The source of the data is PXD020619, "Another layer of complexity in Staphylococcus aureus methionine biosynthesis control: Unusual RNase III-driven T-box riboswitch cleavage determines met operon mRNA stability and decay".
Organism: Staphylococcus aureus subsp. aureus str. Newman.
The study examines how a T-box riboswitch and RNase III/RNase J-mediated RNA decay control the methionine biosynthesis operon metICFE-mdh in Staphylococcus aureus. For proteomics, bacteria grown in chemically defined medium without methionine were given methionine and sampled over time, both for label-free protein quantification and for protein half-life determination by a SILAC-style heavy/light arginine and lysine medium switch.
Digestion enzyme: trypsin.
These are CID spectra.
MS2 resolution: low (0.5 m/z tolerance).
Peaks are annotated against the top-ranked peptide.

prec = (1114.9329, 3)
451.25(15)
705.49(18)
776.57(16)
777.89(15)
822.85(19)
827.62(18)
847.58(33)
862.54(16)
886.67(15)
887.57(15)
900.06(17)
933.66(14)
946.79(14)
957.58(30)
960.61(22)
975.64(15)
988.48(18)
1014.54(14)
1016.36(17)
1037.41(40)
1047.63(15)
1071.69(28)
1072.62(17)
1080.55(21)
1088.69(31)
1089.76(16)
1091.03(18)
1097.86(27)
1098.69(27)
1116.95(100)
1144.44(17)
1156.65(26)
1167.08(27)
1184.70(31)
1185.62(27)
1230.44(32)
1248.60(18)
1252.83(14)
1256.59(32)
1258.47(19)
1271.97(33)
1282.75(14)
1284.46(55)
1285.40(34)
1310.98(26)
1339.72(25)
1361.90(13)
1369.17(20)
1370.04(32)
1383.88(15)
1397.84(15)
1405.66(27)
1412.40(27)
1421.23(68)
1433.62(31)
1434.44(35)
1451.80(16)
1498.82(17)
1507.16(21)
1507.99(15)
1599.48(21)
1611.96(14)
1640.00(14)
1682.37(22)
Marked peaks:
705.49 y7
776.57 y8 +A
847.58 y9 +A
975.64 y10 +Q
1088.69 y11 +I
988.48 y19++
1080.55 y21++ +SP
886.67 b8
1284.46 b24++
1397.84 b27++ +AGV
1433.62 b28++ +A
1507.16 b29++ +F
957.58 y10-H2O
1361.90 y13-H2O
1310.98 b25-H2O++
1156.65 a11
1071.69 b10 or y11-NH3
1184.70 b11 or b22++
1089.76 y11 iso1
Rank 1: [+57.0215]-GNQFPEGVNALSPQIIIGAQYIQAAGVAFALK
Probability: 0.40
Next best: none
Precursor neutral mass: 3341.777 Da